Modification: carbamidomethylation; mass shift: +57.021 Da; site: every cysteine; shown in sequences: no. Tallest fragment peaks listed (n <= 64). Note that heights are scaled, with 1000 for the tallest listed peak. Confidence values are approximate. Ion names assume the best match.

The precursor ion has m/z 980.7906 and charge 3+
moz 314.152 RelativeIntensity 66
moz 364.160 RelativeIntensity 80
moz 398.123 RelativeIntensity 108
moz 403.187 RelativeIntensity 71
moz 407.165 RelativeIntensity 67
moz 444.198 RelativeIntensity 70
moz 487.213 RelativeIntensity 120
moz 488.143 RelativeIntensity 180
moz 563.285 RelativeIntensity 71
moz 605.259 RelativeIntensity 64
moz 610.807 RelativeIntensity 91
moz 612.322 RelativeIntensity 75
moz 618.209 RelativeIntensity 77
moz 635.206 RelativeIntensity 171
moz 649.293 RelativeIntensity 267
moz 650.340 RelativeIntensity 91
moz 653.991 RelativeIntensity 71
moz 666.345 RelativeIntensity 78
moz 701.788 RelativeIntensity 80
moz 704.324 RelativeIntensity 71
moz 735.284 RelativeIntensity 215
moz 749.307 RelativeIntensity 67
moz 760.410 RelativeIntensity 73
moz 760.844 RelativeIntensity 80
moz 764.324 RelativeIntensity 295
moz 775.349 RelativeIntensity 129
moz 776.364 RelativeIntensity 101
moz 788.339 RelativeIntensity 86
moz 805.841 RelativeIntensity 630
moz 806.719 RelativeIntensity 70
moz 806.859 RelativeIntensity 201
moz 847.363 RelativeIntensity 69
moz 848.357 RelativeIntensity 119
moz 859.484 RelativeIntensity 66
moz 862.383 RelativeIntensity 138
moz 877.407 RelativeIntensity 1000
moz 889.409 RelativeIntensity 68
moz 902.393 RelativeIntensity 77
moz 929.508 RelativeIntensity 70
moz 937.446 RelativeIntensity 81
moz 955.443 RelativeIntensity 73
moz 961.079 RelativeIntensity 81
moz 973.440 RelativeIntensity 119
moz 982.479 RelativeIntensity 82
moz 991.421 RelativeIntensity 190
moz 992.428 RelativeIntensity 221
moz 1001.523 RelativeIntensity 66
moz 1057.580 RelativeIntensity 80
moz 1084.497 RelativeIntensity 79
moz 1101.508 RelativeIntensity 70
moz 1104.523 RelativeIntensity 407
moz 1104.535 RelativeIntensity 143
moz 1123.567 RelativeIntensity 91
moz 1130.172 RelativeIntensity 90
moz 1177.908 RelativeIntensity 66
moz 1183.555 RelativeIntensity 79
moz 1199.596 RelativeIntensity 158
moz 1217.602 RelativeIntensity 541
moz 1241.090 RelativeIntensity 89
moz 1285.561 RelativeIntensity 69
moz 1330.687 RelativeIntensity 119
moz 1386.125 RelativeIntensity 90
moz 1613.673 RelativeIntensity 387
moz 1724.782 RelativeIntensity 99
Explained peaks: y3+ +CGK (364.160) | y6+ +N(deam)GL (649.293) | y7+ +D (764.324) | y8+ +L (877.407) | y10+ +FV (1123.567) | y14++ (805.841) | y22++ (1241.090) | b7+ (704.324) | b8+ +A (775.349) | b9+ +S (862.383) | b10+ +E (991.421) | b11+ +L (1104.523) | b12+ +L (1217.602) | b13+ +I (1330.687) | y21-H2O++ (1183.555) | b10-H2O+ (973.440) | b12-H2O+ (1199.596) | PDDC internal (488.143) | b10+ 13C (992.428)
Candidates, best first:
* VADSSPFASELLIPDDCFVLDN(deam)GLCGK: 0.95
Formula: C128H198N30O45S2 | Calculated monoisotopic mass: 2939.3569 Da | Bonds covered: 13 of 26 | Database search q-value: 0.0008 | From protein: Macrophage-capping protein (Capg, Q99LB4) | Organism: Mus musculus | Residues whose order the peaks leave open: V1-S5, P6-F7, P14-C17, F18-V19, N22-L24, C25-K27

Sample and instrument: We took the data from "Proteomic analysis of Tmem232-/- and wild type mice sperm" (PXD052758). This one is from Mus musculus. Experimental condition: material: sperm from caudal epididymis; time: 8 weeks old; multiplexed genotypes: Tmem232 knockout and wild type. enzyme=trypsin. Instrument = timsTOF Pro. Fragment m/z values are singly charged equivalents where a charge could be assigned, and as recorded otherwise.